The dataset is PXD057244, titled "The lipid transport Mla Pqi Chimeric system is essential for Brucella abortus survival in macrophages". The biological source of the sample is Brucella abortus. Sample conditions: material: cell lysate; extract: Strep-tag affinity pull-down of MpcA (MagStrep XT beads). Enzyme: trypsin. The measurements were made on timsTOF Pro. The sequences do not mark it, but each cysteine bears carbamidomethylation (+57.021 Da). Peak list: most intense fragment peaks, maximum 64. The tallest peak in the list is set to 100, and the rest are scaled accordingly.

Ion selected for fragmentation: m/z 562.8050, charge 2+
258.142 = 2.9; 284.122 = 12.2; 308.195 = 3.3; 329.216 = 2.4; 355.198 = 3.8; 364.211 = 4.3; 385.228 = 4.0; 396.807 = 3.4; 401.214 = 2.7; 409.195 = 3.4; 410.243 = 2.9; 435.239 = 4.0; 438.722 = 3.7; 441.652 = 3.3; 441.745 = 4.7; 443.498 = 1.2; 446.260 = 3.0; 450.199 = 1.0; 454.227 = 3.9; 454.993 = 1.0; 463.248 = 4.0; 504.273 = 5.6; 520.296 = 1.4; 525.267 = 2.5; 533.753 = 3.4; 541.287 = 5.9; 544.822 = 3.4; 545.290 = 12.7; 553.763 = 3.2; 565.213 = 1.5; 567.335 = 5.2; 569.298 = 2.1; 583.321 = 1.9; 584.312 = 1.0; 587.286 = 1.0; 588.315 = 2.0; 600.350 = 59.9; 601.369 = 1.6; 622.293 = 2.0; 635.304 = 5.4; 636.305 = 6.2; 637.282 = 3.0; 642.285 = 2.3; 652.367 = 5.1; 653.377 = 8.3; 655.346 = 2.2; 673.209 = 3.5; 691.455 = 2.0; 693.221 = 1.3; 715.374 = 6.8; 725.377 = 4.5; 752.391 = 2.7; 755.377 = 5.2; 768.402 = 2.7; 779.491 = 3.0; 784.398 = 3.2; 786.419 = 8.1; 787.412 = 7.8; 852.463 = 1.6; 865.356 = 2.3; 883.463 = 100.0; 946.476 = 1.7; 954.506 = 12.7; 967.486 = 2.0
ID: GLAPADPAREK [99%]
Calculated mass: 1123.5986 Da
Precursor error: -2.8 ppm
Share of listed intensity explained: 51%
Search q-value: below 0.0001
Source protein: chorismate mutase (BruAb1_1804, Q57B64)
Neutral mass: 1123.595 Da
Residues the ladder does not order: G1-L2, P7-K11
Matched peaks: y5 600.350 | y6 715.374 | y7 786.419 | y8 883.463 | y9 954.506 | b5 410.243 | b6 525.267 | y2-H2O 258.142 | y5-NH3 583.321 | y7-H2O 768.402